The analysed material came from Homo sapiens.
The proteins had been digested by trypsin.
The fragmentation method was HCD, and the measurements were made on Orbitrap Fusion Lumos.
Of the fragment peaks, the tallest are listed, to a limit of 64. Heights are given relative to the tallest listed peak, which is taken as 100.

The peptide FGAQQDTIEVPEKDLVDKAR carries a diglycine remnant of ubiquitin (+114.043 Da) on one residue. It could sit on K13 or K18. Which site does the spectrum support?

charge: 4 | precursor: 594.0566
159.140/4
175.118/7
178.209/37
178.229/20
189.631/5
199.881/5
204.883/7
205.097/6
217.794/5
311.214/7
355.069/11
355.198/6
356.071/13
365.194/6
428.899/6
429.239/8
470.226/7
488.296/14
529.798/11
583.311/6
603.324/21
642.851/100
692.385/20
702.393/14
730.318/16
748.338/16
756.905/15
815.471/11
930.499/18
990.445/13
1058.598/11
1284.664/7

The site is K18, that is, FGAQQDTIEVPEKDLVDK[+114.0429]AR. K18 accounts for y4 at 603.324, y5 at 702.393 and y7 at 930.499, which K13 cannot do.

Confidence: secure, 99%
Peak labels: 175.118 y1; 488.296 y3; 603.324 y4; 702.393 y5; 815.471 y6; 930.499 y7; 1058.598 y8; 529.798 y8^2; 642.851 y10^2; 428.899 y10^3; 692.385 y11^2; 756.905 y12^2; 205.097 b2; 748.338 b7; 990.445 b9; 730.318 b7-H2O; 355.198 internal-PEK; 470.226 internal-PEKD; 583.311 internal-PEKDL